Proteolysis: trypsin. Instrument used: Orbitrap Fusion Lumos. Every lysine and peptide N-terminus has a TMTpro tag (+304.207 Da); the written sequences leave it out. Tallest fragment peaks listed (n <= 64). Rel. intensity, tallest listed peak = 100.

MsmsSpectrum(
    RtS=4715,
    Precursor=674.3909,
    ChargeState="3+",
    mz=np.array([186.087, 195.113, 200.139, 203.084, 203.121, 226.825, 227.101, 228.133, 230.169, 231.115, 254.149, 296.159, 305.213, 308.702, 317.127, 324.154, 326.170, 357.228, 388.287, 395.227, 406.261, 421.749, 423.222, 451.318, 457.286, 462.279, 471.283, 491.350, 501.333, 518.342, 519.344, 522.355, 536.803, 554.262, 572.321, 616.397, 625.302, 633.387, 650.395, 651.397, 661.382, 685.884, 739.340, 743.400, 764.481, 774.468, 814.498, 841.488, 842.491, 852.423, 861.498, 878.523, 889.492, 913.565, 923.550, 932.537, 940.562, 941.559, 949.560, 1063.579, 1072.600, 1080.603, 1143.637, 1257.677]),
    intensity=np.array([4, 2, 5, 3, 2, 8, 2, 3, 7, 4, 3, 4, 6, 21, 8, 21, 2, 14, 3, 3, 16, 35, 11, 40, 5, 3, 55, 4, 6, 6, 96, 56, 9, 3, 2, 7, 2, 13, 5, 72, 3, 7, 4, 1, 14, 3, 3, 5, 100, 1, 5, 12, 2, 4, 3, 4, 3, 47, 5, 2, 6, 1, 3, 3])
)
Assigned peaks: int(AN) 186.087 | int(PP) 195.113 | int(NI-28) 200.139 | int(MA) 203.084 | int(VM-28) 203.121 | int(PE) 227.101 | int(NI) 228.133 | int(VM) 231.115 | intact tag 305.213 | int(MAN) 317.127 | int(PPE) 324.154 | int(PEV) 326.170 | b1 406.261 | int(PPEV) 423.222 | y1 451.318 | a2 491.350 | b2-18 501.333 | b2 519.344 | y2 522.355 | int(PPEVM) 554.262 | b3 616.397 | int(PPEVMA) 625.302 | y3-18 633.387 | y3 651.397 | y11-17(2+) 743.400 | y4 764.481 | a5 814.498 | b5 842.491 | y5-17 861.498 | y5 878.523 | a6 913.565 | b6-18 923.550 | y6-17 932.537 | b6 941.559 | y6 949.560 | y7-17 1063.579 | b7 1072.600 | y7 1080.603 | b8 1143.637 | b9 1257.677
Possible peptides:
1. TLPPEVMANIEAK [99%]
Calculated monoisotopic mass: 2020.1524 Da
Precursor error: -0.8 ppm
Explained intensity: 74%
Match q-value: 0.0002
Order not shown by the fragments: P4-E5